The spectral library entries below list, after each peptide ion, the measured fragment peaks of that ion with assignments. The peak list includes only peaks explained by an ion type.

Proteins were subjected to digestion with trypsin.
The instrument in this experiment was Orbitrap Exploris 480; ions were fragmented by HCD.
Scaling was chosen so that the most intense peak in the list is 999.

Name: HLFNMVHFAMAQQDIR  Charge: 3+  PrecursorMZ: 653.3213
288.200(999) y(2)
932.454(899) y(8)
742.364(746) b(6)
440.214(733) b(7)++
251.148(723) b(2)
1079.520(692) y(9)
223.153(604) a(2)
861.417(466) y(7)
549.265(386) b(9)++
730.378(379) y(6)
1216.582(339) y(10)
513.748(320) b(8)++
643.294(261) b(5)
608.792(254) y(10)++
854.401(210) y(14)++
120.080(198) immonium F
175.117(179) y(1)
659.343(161) y(5)
512.258(120) b(4)
614.786(117) b(10)++
262.117(115) FN internal
285.134(112) HF internal
380.204(86) b(3)-H2O
531.287(84) y(4)
879.423(77) b(7)
257.137(70) y(4)-H2O++
725.340(70) b(6)-NH3
647.642(65) p-NH3+++
615.299(63) a(5)
393.154(56) FNM internal
375.201(52) LFN internal
780.872(49) y(13)++
237.134(44) VH internal
234.121(42) FN-CO internal
271.174(36) y(2)-NH3
Certainty: almost certain

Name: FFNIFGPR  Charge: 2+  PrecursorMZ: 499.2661
120.080(999) immonium F
703.383(667) y(6)
267.148(405) a(2)
476.258(295) y(4)
589.343(194) y(5)
850.454(164) y(7)
295.142(155) b(2)
329.192(122) y(3)
686.356(69) y(6)-NH3
312.165(65) y(3)-NH3
262.117(63) FN internal
459.232(58) y(4)-NH3
409.185(57) b(3)
175.118(43) y(1)
Certainty: almost certain